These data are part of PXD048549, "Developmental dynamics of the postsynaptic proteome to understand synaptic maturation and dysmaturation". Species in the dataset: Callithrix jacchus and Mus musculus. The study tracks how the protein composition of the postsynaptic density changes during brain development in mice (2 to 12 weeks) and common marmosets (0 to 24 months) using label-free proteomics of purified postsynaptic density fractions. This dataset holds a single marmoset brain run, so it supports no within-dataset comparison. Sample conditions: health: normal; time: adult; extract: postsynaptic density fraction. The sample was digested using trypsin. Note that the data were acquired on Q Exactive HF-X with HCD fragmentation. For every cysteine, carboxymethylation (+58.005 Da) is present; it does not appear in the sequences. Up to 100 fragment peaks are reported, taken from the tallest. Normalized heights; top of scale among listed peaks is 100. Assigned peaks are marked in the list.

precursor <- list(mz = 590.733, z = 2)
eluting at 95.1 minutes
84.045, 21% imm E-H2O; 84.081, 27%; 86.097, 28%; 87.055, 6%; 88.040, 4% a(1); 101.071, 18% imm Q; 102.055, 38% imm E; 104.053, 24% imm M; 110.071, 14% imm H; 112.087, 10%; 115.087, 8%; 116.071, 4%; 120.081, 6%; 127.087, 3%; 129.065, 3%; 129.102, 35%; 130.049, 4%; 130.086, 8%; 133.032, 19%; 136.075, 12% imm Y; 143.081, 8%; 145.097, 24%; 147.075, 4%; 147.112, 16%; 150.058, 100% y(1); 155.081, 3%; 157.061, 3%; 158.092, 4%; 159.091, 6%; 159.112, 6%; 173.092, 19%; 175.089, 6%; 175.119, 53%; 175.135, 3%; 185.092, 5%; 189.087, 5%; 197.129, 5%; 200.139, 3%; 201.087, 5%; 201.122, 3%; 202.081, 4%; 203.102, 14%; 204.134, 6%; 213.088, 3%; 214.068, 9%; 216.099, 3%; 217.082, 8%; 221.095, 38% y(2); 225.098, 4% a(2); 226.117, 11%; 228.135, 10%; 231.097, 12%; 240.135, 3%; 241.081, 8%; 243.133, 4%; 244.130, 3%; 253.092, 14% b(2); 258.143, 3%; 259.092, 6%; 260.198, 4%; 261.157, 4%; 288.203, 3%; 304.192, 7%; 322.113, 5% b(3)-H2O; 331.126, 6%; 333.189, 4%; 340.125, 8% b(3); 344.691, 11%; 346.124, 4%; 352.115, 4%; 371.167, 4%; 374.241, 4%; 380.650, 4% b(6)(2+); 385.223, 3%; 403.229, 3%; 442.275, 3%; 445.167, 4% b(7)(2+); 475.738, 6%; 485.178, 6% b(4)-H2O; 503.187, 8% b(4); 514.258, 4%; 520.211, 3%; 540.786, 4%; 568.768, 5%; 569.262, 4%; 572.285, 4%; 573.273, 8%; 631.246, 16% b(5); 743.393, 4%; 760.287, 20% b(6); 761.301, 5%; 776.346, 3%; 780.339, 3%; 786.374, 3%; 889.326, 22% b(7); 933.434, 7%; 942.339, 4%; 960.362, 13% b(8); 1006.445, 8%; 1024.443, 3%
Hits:
1) DHSYQEEAAM [firm, 99%]
PTMs: none | Formula: C48H69N13O20S | Calculated mass: 1179.4503 Da | Share of listed intensity explained: 40% | Bond coverage: 8 of 9 | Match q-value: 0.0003 | Residues whose order the peaks leave open: D1-H2